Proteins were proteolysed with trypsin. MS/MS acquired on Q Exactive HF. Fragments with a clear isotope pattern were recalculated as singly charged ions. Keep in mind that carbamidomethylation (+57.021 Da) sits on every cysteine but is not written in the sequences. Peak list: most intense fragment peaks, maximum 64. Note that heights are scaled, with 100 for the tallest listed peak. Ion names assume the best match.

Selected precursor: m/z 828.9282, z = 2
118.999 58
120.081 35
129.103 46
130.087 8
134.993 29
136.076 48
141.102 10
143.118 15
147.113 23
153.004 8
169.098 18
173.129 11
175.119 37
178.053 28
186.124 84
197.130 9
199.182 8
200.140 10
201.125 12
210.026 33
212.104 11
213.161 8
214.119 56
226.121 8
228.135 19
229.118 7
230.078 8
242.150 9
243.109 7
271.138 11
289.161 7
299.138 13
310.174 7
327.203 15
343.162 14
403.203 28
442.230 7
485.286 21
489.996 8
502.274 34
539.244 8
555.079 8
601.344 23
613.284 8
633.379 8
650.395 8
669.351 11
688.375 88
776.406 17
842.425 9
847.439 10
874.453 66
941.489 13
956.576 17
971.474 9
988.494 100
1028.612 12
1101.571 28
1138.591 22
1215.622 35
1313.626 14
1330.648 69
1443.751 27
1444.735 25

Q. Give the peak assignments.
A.
- y1+, 175.119
- a2+, 186.124
- int(NL-CO), 200.140
- int(LD-CO), 201.125
- int(VL), 213.161
- b2+, 214.119
- int(NL), 228.135
- int(LD), 229.118
- int(DN), 230.078
- y2+, 289.161
- b3-NH3+, 310.174
- b3+, 327.203
- int(LDN), 343.162
- y3+, 403.203
- b4+, 442.230
- y4+, 502.274
- b5-NH3+, 539.244
- y5+, 601.344
- b6+, 669.351
- y6+, 688.375
- y7+, 874.453
- y8-NH3+, 971.474
- y8+, 988.494
- y9+, 1101.571
- y10+, 1215.622
- y11-NH3+, 1313.626
- y11+, 1330.648
- y12+, 1443.751

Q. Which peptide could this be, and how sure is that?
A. NVLDNLNWSVVNNR
Match probability: 0.99

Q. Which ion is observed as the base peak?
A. That peak, m/z 988.494, is y8+: the last 8 residues (NWSVVNNR), charge 1+.

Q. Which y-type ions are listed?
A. y1, y2, y3, y4, y5, y6, y7, y8, y9, y10, y11 and y12.